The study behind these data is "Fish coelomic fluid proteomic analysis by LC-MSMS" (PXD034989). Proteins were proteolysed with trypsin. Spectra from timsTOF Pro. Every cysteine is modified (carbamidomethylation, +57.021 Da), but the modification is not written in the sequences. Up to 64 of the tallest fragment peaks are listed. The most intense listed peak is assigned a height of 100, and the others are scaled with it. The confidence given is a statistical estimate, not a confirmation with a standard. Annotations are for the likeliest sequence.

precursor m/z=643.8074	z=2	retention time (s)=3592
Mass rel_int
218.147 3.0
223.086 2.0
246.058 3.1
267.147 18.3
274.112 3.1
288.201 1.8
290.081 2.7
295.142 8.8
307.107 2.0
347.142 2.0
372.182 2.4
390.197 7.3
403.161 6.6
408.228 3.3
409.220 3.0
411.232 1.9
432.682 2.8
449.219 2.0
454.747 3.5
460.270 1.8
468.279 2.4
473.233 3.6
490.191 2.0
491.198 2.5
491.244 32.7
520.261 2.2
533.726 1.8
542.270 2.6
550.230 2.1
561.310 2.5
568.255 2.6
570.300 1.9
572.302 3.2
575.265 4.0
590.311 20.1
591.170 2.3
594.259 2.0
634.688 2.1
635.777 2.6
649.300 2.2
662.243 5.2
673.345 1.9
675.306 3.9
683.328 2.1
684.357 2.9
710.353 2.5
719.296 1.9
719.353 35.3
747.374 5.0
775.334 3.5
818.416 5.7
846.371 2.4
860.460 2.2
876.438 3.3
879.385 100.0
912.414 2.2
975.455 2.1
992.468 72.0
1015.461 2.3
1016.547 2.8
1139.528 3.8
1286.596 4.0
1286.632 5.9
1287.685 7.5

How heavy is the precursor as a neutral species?
1285.600 Da, which is the difference m/z − 1.00728 multiplied by 2.

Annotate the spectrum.
218.15 y2+, 390.20 y4+, 491.24 y5+, 590.31 y6+, 719.35 y7+, 879.39 y8+, 992.47 y9+, 1139.53 y10+, 295.14 b2+, 408.23 b3+, 568.26 b4+, 372.18 y4-H2O+, 473.23 y5-H2O+, 572.30 y6-H2O+, 267.15 a2+, 1286.60 prec+, 290.08 int. CE, 403.16 int. LCE, 490.19 int. CEVT, 550.23 int. FLCE

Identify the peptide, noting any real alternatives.
1. FFLCEVTGDAK | 99%

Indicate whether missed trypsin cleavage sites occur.
None present.

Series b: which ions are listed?
b2, b3 and b4.

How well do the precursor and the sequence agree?
The deviation from the calculated m/z of 643.8079 is -0.8 ppm.